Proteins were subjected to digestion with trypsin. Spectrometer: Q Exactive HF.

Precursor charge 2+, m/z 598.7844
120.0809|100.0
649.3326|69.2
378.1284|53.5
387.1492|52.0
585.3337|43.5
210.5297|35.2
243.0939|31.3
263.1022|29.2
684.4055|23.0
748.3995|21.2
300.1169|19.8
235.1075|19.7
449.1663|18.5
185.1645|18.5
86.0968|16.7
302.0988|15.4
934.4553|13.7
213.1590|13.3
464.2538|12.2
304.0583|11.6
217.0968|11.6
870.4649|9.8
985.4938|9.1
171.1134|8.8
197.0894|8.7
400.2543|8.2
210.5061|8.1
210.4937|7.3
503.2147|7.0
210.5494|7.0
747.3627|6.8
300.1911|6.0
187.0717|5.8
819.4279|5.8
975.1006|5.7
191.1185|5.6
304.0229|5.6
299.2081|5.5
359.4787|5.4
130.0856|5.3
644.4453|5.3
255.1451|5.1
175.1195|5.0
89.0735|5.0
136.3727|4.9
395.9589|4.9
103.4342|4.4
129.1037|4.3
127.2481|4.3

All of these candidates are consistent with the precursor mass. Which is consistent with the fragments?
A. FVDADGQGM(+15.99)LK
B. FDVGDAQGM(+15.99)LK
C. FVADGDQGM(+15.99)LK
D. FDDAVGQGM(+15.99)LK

FDDAVGQGM(+15.99)LK, choice D. Matched b and y ions per candidate: 2 for A, 3 for B, 1 for C and 7 for D.

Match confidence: very strong
Ions assigned: y4 at 464.2538 | y6 +GQ at 649.3326 | y7 +V at 748.3995 | y9 +DA at 934.4553 | b2 +FD at 263.1022 | b3 +D at 378.1284 | b4 +A at 449.1663 | y1-H2O at 129.1037 | y1-NH3 at 130.0856 | y4-CH4SO at 400.2543 | y6-CH4SO at 585.3337 | y7-CH4SO at 684.4055 | y9-CH4SO at 870.4649 | y10-CH4SO at 985.4938 | a2 at 235.1075 | AV internal at 171.1134 | DA internal at 187.0717 | DDA internal at 302.0988 | immonium L/I at 86.0968 | immonium F at 120.0809